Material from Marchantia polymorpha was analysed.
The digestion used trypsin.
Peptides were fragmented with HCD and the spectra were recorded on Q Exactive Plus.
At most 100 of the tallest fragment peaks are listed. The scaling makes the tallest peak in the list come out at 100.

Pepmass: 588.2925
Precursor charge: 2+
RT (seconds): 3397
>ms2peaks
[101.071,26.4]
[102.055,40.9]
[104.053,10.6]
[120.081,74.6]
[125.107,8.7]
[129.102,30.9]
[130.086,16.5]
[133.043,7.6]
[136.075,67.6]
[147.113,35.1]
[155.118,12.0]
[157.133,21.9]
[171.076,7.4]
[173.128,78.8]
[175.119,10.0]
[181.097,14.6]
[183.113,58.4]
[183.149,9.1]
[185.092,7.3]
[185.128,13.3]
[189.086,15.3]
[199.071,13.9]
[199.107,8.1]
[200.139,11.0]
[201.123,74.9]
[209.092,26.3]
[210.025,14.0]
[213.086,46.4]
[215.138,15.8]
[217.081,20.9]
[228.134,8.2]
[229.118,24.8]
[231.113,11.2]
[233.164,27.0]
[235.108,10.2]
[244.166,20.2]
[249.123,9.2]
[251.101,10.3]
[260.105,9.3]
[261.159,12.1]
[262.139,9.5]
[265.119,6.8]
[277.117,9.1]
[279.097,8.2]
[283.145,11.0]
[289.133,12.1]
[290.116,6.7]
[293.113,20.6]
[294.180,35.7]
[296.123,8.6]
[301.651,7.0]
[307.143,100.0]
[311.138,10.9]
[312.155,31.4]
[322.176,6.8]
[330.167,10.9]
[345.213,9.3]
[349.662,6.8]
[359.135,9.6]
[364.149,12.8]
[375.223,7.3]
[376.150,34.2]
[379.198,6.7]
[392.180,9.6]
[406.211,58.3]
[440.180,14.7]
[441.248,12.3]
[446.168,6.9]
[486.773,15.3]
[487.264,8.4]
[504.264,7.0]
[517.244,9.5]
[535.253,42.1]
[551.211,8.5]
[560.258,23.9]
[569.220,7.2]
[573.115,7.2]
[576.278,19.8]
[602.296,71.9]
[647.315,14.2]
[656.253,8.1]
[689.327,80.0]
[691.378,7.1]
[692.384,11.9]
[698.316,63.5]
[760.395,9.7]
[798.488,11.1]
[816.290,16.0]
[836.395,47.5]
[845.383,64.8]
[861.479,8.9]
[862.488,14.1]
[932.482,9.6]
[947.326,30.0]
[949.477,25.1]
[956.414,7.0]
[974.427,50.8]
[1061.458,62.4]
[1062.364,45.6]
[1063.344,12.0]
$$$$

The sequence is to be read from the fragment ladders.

Charge 2+ and m/z 588.2925 put the neutral mass of the precursor at 1174.570 Da.

y series, reading in from the C-terminus, initial value water plus a proton (19.018):
y1 147.113: +128.095 = K
y2 244.166: +97.053 = P
y3 345.213: +101.047 = T
y5 602.296: +257.083 = perhaps C(+57.02) + P, or E + Q (order unknown)
y6 689.327: +87.031 = S
y7 836.395: +147.068 = F
y8 949.477: +113.082 = L/I
Beyond the last y ion, up to the whole peptide (MH+): 226.10 = perhaps E + P (order unknown)

What the steps support is {226.10}LFS{257.083}TPK; they leave the rest open. L = Leu or Ile.

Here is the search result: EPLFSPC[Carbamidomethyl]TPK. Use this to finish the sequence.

EP weighs 226.095, for the gap of 226.10.
PC[Carbamidomethyl] weighs 257.083, for the gap of 257.083.
The peptide's calculated mass is 1174.569 Da.

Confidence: near certain
Marked peaks:
y1 147.113
y2 244.166
y3 345.213
y5 602.296
y5^2 301.651
y6 689.327
y7 836.395
y8 949.477
y1-H2O 129.102
y1-NH3 130.086
b2-H2O 209.092
b3-H2O 322.176
a1 102.055
a2 199.107
int(PC[Carbamidomethyl]T) 359.135
int(SPC[Carbamidomethyl]T) 446.168
imm(F) 120.081
imm(C(cam)) 133.043
Looks chimeric with: LSEFYEVC[Carbamidomethyl]K, 2+, precursor 587.78. Ions: b2 201.123, y2 307.143, b3 330.167, y3 406.211, y4 535.253, y5 698.316, y6 845.383, y7 974.427, y8 1061.458